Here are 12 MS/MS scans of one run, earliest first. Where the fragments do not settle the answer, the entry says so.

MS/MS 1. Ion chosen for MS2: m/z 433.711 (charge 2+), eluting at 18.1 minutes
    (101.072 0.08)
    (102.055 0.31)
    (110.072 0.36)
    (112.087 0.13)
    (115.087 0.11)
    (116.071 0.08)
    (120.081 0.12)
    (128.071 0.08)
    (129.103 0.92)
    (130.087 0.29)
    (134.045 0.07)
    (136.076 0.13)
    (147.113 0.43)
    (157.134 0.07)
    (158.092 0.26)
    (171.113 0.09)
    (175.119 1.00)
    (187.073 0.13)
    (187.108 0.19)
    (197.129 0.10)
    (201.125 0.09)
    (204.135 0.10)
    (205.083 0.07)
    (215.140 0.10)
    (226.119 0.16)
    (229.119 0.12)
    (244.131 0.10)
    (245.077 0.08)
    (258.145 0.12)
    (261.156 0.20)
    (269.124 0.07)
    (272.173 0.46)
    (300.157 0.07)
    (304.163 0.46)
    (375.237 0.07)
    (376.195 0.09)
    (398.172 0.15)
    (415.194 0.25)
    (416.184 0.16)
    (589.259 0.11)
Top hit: unknown

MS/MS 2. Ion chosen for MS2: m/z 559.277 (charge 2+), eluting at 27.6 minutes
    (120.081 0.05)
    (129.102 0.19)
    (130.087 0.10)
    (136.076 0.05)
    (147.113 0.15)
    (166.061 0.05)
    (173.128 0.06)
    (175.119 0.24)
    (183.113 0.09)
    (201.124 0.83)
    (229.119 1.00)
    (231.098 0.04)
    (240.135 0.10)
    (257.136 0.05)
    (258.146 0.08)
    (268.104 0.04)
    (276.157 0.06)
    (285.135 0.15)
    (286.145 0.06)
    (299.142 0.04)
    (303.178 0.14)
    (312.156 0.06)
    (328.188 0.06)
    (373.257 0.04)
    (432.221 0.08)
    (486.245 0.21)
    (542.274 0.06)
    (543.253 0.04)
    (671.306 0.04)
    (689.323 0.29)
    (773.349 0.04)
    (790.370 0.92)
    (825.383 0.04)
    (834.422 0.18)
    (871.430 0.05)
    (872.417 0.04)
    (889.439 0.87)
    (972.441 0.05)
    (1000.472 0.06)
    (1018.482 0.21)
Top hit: VEVTEQEQR
Confidence in the match: 0.99
Peak identities: 175.119 is y1 +R, 303.178 is y2 +Q, 432.221 is y3 +E, 689.323 is y5 +EQ, 790.370 is y6 +T, 889.439 is y7 +V, 1018.482 is y8 +E, 229.119 is b2 +VE, 328.188 is b3 +V, 542.274 is y4-H2O, 543.253 is y4-NH3, 671.306 is y5-H2O, 773.349 is y6-NH3, 871.430 is y7-H2O, 872.417 is y7-NH3, 1000.472 is y8-H2O, 201.124 is a2, 231.098 is int TE

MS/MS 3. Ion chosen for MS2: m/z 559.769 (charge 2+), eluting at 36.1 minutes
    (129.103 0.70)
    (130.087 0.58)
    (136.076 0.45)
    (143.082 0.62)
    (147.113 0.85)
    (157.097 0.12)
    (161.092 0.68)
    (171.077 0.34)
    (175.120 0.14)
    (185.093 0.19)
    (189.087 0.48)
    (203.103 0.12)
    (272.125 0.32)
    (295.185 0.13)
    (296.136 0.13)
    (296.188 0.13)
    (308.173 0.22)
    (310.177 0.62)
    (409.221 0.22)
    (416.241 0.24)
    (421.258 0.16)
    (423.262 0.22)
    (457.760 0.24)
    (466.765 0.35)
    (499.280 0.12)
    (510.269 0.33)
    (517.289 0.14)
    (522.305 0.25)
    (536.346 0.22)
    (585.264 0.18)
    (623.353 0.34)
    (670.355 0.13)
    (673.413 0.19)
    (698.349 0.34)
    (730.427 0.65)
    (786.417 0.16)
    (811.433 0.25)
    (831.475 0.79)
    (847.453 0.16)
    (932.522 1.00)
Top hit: no peptide assigned

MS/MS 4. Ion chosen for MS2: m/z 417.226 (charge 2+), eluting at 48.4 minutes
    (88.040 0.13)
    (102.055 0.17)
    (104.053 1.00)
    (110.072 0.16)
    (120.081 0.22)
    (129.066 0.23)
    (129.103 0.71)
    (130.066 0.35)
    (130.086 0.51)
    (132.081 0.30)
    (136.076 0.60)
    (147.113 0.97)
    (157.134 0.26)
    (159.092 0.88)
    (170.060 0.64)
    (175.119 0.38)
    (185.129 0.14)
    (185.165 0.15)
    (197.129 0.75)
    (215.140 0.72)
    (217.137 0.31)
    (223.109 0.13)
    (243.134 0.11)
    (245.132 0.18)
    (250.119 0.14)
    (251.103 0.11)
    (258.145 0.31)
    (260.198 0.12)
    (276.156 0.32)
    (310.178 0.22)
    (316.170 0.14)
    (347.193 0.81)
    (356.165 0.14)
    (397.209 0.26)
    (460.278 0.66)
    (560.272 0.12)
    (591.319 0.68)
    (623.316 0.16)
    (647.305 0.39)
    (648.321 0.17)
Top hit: EIMLAEK
Confidence in the match: 0.90
Peak identities: 147.113 is y1 +K, 276.156 is y2 +E, 347.193 is y3 +A, 460.278 is y4 +L, 591.319 is y5 +M, 243.134 is b2 +EI, 129.103 is y1-H2O, 130.086 is y1-NH3, 258.145 is y2-H2O, 356.165 is b3-H2O, 102.055 is a1, 215.140 is a2, 157.134 is int LA-CO, 185.129 is int LA, 217.137 is int IM-CO, 245.132 is int IM, 316.170 is int MLA, 104.053 is imm M

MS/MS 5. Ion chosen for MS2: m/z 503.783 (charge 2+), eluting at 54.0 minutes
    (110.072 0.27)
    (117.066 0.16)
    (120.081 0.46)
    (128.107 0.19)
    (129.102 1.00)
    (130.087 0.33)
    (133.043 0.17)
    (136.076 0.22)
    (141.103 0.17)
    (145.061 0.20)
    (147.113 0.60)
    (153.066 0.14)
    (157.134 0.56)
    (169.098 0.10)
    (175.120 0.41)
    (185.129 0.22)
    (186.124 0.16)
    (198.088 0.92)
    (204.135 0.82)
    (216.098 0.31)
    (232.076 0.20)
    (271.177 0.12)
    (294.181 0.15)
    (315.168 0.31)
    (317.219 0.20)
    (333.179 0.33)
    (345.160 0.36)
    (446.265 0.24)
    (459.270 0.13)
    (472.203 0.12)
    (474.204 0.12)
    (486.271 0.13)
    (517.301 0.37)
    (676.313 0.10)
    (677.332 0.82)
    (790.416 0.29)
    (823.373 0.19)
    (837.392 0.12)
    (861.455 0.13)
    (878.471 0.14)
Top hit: KDNLEIFK
Confidence in the match: 0.65
Runners-up: other [0.35]
Peak identities: 147.113 is y1 +K, 294.181 is y2 +F, 878.471 is y7, 129.102 is y1-H2O, 130.087 is y1-NH3, 120.081 is imm F

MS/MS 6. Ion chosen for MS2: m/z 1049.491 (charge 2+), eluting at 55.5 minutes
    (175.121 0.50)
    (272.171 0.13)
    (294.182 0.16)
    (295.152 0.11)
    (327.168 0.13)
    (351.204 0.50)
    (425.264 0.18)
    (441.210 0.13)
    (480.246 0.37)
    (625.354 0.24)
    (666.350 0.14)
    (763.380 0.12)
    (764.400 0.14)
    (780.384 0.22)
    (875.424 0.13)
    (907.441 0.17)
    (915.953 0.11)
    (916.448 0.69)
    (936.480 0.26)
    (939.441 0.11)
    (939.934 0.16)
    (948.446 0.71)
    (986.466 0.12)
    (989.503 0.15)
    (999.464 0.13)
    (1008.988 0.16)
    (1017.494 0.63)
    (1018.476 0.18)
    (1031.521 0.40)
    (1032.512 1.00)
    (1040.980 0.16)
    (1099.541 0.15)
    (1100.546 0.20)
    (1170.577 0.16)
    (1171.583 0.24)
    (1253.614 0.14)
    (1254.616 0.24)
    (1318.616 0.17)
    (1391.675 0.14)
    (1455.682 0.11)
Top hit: not identified

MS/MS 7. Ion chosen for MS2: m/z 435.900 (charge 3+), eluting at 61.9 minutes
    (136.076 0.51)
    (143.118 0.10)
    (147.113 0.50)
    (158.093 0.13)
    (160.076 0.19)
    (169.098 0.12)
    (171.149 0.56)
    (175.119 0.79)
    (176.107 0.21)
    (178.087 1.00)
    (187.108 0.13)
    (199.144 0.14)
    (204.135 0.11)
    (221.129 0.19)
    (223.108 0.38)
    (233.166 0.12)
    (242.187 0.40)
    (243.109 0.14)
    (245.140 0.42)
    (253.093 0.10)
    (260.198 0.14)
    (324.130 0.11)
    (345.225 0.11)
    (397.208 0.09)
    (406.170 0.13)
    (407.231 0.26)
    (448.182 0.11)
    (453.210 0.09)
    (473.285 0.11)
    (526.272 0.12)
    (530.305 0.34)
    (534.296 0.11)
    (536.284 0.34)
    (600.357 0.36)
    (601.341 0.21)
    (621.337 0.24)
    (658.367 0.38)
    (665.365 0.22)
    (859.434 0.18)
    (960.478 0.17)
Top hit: VVFTDSIHPYK
Confidence in the match: 0.80
Runners-up: other [0.20]
Peak identities: 147.113 is y1 +K, 407.231 is y3 +PY, 859.434 is y7, 960.478 is y8 +T, 199.144 is b2 +VV, 171.149 is a2, 453.210 is int DSIH, 136.076 is imm Y

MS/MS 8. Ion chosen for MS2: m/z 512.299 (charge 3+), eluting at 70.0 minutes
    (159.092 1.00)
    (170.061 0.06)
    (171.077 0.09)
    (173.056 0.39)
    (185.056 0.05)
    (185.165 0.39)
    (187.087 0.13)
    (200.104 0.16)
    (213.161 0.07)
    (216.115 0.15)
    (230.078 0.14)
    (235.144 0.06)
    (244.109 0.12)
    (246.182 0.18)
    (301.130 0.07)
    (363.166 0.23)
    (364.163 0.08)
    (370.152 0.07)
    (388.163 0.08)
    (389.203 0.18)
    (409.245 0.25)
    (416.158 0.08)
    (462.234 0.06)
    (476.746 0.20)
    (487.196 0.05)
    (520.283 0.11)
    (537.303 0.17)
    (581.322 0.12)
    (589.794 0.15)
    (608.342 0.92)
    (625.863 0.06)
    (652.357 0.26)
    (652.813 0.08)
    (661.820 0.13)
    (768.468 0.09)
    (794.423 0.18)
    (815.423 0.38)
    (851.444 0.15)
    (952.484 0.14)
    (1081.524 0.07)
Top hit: no peptide assigned
A peptide near this m/z would explain some peaks: DGGWAQYVK (2+), giving 173.056 is b2, 230.078 is b3, 246.182 is y2, 409.245 is y3, 416.158 is b4, 487.196 is b5, 537.303 is y4, 608.342 is y5, 794.423 is y6, 851.444 is y7

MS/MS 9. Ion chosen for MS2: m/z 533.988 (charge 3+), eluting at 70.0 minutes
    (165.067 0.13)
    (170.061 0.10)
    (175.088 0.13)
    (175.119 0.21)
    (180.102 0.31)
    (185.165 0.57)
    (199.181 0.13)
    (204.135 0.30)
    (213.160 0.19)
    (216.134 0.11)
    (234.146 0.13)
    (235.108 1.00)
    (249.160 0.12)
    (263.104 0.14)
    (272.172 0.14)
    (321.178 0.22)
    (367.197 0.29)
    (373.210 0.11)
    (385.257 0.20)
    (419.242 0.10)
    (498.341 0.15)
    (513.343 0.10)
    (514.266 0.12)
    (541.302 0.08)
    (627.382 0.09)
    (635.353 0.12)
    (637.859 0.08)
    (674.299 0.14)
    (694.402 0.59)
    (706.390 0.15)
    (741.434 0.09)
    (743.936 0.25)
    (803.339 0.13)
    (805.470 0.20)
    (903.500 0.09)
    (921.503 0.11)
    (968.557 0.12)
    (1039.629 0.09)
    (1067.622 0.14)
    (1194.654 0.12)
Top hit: IVLNRPSSISLVSSK
Confidence in the match: 0.90
Peak identities: 234.146 is y2 +SK, 321.178 is y3 +S, 637.859 is y12++, 694.402 is y13++ +L, 743.936 is y14++ +V, 213.160 is b2 +IV, 1067.622 is b10, 216.134 is y2-H2O, 185.165 is a2, 1039.629 is a10
Likely co-fragmented peptide: IYKPLNENEILPR (3+), giving 175.119 is y1, 272.172 is y2, 385.257 is y3, 498.341 is y4, 627.382 is y5, 1194.654 is y10

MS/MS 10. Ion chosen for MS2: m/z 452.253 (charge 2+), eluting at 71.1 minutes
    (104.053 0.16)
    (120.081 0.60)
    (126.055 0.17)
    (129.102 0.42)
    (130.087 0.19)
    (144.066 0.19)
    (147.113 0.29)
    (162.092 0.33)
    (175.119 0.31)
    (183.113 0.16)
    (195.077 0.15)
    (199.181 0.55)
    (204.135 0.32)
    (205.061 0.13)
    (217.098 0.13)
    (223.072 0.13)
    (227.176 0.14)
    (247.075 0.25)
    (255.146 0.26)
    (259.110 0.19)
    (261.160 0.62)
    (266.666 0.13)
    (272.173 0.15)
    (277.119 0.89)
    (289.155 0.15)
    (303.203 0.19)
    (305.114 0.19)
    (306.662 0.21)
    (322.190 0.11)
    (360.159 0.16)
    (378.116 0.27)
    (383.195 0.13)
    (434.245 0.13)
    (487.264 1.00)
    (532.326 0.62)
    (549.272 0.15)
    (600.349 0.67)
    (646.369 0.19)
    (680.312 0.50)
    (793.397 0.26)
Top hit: unassigned

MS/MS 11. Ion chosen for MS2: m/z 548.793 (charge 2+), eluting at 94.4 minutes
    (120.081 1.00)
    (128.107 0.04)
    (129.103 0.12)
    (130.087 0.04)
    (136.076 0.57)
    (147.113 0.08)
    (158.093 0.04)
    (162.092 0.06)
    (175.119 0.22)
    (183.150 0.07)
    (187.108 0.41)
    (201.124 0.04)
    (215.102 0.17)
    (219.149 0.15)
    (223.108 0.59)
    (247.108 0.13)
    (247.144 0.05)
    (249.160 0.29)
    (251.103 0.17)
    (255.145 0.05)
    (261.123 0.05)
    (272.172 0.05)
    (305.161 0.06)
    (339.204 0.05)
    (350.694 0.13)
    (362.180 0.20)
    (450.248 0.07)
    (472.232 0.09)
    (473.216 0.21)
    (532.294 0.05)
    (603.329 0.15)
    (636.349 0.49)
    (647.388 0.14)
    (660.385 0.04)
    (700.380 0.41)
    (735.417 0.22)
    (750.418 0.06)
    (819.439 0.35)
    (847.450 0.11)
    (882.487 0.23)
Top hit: DVFVSVFQR
Confidence in the match: 0.90
Peak identities: 175.119 is y1 +R, 450.248 is y3 +FQ, 636.349 is y5 +SV, 735.417 is y6 +V, 882.487 is y7 +F, 215.102 is b2 +DV, 158.093 is y1-NH3, 532.294 is y4-NH3, 187.108 is a2, 120.081 is imm F

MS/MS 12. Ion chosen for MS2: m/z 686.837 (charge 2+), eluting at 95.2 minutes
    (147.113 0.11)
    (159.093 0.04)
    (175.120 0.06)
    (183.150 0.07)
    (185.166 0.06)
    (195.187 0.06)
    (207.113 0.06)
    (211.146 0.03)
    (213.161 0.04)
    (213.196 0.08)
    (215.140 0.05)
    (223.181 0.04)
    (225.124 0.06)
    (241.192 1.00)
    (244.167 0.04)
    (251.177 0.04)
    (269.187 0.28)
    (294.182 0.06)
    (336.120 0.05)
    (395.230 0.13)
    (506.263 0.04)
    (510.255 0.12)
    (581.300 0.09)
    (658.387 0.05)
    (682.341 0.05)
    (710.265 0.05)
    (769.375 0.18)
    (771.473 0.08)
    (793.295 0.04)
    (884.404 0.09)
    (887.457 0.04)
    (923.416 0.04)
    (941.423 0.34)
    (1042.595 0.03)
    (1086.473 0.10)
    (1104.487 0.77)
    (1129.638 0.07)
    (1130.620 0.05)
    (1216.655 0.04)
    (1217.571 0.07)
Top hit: no peptide assigned

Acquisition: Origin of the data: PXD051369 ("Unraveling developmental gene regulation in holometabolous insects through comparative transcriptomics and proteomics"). The sample comes from Bombyx mori. Digestion was done with trypsin. Acquisition details: instrument Orbitrap Exploris 480, fragmentation HCD.